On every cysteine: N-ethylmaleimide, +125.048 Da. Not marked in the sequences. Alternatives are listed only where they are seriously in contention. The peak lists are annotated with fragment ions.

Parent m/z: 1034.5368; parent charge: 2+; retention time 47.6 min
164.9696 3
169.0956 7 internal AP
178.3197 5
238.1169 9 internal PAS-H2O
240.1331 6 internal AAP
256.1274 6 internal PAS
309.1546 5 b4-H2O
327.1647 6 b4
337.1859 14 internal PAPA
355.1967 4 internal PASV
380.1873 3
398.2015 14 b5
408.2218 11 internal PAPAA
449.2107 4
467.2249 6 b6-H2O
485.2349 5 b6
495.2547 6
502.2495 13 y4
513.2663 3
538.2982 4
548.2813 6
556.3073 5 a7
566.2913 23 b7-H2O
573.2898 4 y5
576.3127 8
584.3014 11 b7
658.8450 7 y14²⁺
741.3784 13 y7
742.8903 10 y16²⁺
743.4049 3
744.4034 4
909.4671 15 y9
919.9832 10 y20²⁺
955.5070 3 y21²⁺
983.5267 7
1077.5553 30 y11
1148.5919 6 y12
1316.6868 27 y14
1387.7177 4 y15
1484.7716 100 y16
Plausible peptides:
  SAAPASVPAPAAPAPAPAAPEEK - 0.99
Mods: none | Formula: C92H146N24O30 | Precursor mass error: -2.2 ppm | Explained intensity: 87% | Observed mass: 2067.059 Da

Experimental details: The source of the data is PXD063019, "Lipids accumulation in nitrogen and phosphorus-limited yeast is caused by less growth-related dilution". The study covers Yarrowia lipolytica and Rhodotorula toruloides. Protease for the digest: trypsin. Fragmentation: HCD.